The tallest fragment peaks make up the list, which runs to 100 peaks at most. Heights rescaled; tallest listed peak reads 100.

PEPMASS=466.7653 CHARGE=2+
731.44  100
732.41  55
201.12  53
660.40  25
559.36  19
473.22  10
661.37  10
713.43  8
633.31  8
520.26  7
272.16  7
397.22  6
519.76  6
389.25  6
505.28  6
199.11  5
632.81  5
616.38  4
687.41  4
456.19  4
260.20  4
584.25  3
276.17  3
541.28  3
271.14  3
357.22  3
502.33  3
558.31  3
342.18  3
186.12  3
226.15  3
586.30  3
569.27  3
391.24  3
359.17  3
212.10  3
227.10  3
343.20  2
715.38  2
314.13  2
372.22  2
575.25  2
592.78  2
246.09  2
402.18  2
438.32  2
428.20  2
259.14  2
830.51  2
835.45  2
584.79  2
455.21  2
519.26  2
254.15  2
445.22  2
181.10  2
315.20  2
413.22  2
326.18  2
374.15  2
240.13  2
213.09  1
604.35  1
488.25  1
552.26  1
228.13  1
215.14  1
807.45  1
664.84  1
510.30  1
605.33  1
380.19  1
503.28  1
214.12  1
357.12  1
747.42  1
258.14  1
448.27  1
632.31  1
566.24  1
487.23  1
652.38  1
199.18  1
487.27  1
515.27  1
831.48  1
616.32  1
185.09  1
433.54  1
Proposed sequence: TVAGVNMIK
Posterior probability: 99%
Alternative assignments: none
Elemental formula: C40H73N11O12S
Theoretical neutral mass: 931.5161 Da
Share of listed intensity explained: 33%
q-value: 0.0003
Species: Chaetomium thermophilum
Precursor neutral mass: 931.516 Da
Residues whose order the peaks leave open: I8-K9
Labelled peaks:
201.12	b2
228.13	internal-VAG
254.15	b3-H2O
260.20	y2
271.14	internal-GVN
272.16	b3
342.18	internal-AGVN
359.17	internal-NMI
391.24	y3
402.18	internal-GVNM
487.27	y4-H2O
488.25	y4-NH3
505.28	y4
604.35	y5
661.37	y6
715.38	y7-NH3
732.41	y7
831.48	y8
Probable second peptide in the scan: TVATGLITR/2 at m/z 466.28, with y2 276.17, y3 389.25, y4 502.33, y5 559.36, y6 660.40, y7 731.44, y8 830.51

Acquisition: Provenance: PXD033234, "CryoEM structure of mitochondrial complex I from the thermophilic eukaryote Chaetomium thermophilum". The sample comes from Thermochaetoides thermophila. Protein cleavage by trypsin. Instrument and fragmentation method: Orbitrap Fusion Lumos, HCD.